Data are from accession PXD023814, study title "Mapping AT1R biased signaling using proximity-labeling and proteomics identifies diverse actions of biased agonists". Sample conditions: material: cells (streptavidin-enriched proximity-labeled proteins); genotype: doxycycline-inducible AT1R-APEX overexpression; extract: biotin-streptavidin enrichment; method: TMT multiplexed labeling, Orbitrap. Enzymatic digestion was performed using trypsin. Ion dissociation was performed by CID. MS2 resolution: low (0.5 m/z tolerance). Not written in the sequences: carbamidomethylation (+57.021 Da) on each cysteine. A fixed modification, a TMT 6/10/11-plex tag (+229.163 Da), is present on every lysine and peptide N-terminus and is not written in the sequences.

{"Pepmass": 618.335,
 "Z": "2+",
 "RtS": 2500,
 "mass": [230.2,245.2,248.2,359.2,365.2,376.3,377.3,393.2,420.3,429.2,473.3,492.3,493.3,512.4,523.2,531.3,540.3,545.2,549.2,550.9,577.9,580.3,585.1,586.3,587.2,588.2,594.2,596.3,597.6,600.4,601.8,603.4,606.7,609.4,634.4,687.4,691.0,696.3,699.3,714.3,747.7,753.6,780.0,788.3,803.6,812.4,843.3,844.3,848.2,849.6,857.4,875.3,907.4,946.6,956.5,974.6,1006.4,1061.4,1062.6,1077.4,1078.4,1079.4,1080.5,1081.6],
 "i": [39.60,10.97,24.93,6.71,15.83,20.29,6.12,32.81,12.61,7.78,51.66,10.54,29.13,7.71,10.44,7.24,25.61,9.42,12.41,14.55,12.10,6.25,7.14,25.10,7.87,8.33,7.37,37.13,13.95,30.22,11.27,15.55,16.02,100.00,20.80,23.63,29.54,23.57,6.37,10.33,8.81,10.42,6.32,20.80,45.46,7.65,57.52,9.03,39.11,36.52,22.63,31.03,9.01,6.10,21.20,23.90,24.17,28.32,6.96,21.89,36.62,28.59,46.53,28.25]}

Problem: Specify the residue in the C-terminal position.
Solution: R = arginine.

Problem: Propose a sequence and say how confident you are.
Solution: YFFTSVSR
Match confidence: 99%

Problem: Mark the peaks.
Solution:
y2-NH3	245.2
a1	365.2
b1	393.2
a2	512.4
y5-H2O	531.3
b2	540.3
y5	549.2
prec-H2O++	609.4
b3	687.4
y6	696.3
b4	788.3
y7	843.3
y7 M+1	844.3
b5-H2O	857.4
b5	875.3
a6	946.6
b6-H2O	956.5
b6	974.6
b7	1061.4
b7 M+1	1062.6

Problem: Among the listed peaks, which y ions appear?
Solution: y5, y6 and y7.